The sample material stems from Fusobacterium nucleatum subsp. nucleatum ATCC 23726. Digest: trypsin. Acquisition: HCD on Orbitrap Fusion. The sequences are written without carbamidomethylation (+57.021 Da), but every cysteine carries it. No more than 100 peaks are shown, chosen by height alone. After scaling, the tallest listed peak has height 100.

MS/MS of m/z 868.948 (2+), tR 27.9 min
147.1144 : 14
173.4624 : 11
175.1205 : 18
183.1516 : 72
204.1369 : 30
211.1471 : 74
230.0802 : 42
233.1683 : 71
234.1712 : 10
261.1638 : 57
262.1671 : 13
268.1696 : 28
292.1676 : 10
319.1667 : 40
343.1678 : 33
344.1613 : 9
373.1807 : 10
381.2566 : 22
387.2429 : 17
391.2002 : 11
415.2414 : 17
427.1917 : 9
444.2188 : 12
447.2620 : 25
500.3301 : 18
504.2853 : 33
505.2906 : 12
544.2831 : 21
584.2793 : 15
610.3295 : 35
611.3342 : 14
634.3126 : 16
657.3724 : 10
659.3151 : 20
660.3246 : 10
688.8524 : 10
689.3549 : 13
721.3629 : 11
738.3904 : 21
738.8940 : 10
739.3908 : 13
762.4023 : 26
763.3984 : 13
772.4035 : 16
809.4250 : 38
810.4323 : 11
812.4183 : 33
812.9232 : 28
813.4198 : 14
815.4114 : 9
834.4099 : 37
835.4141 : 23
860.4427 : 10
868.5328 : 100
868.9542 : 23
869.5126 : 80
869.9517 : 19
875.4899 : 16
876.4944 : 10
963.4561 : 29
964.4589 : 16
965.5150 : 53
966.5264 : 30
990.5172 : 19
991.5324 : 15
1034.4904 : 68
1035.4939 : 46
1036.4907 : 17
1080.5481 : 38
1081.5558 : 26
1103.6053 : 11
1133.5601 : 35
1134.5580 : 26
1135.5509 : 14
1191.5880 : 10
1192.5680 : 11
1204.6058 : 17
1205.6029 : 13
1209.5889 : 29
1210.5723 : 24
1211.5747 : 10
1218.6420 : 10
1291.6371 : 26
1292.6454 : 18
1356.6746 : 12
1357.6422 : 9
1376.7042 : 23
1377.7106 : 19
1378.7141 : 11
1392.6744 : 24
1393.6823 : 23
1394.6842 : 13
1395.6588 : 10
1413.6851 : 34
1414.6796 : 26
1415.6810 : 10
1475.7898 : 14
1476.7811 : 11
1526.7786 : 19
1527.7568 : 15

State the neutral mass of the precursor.
A neutral mass of 1735.881 Da follows from (m/z − 1.00728) × 2.

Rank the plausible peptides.
  LPLGFEN[Deamidated]GVAQYKDGK (99%)

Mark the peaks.
ion	m/z
b2	211.1471
a2	183.1516
y9	965.5150
y3	319.1667
y7	809.4250
y10	1080.5481
y5	610.3295
y13	1413.6851
int N[Deamidated]GVA	343.1678
y15++	812.4183
y2	204.1369
y9 M+1	966.5264
y11	1209.5889
y15++ M+1	812.9232
int PLG	268.1696
y13 M+1	1414.6796
y10 M+1	1081.5558
y4	447.2620
precursor++	868.9542
b4	381.2566
int PLGFE	544.2831
y6	738.3904
int PLGFEN[Deamidated]	659.3151
y14	1526.7786
int PLGF	415.2414
b7	772.4035
y15++ M+2	813.4198
y1	147.1144
y5 M+1	611.3342
y6 M+1	739.3908
y12	1356.6746
y7 M+1	810.4323
y11-NH3	1192.5680
y6-NH3	721.3629
int PLGFEN[Deamidated] M+1	660.3246
precursor-NH3++	860.4427
y11-H2O	1191.5880
b6	657.3724
y13-H2O	1395.6588
y13 M+2	1415.6810

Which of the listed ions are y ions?
y1, y2, y3, y4, y5, y6, y7, y9, y10, y11, y12, y13, y14 and y15.

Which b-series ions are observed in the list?
b2, b4, b6 and b7.